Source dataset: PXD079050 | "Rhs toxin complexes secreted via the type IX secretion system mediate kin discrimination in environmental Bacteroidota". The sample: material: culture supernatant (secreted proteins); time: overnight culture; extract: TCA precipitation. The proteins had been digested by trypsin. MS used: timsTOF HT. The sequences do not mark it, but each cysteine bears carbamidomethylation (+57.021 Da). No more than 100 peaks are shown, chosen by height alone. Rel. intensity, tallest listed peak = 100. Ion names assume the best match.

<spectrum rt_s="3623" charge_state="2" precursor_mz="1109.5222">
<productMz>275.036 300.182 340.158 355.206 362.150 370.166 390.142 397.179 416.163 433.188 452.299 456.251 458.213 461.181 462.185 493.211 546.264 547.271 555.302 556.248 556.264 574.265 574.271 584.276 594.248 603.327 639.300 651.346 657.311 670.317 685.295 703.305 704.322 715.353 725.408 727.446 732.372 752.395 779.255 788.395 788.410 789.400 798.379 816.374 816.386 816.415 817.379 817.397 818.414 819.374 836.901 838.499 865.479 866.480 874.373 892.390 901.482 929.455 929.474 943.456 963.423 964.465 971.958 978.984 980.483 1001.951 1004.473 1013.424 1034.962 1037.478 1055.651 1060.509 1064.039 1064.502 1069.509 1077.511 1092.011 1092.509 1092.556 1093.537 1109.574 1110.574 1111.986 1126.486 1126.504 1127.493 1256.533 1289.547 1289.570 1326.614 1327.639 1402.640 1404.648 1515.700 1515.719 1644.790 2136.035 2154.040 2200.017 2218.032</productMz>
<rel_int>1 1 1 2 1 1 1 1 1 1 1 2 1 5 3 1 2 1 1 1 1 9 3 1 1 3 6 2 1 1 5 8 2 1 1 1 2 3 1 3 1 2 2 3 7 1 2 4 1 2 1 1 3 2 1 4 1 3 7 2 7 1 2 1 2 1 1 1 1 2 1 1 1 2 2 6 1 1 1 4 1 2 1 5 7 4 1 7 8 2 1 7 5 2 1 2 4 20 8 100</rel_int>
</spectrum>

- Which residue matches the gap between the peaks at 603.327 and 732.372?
  A residue mass of 129.043, that of glutamate (E), matches the observed gap of 129.045.

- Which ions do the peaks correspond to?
  y3 = 355.21 | a5 = 362.15 | b5 = 390.14 | b6-CH4SO = 397.18 | y4 = 456.25 | b6 = 461.18 | a7 = 546.26 | a7 isotope = 547.27 | b7-H2O = 556.25 | b7 = 574.27 | y5 = 603.33 | b8-H2O = 685.30 | b8 = 703.31 | y6-NH3 = 715.35 | y6 = 732.37 | b9-CH4SO = 752.40 | a9 = 788.40 | a9 isotope = 789.40 | b9-H2O = 798.38 | b9 = 816.39 | b9 isotope = 817.40 | b10-CH4SO = 865.48 | b10-CH4SO isotope = 866.48 | y7-H2O = 874.37 | y7 = 892.39 | a10 = 901.48 | b10 = 929.47 | y16²⁺ = 943.46 | y8 = 963.42 | y17²⁺ = 978.98 | p-CH4SO²⁺ = 1077.51 | b11 = 1092.56 | y9 = 1126.50 | y10 = 1289.57 | b13 = 1326.61 | y11 = 1402.64 | y12 = 1515.70 | y13 = 1644.79 | p = 2218.03

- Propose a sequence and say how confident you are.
  M[+15.9949]GGAGALELIYYACEFTHAK 0.99

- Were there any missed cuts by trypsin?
  The peptide contains none.

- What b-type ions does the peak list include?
  b5, b6, b7, b8, b9, b10, b11 and b13.

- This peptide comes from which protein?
  Class I SAM-dependent methyltransferase (D1632_03440, A0A3M7LFZ7), residues 93 to 112; number of other genes with the same peptide: 1.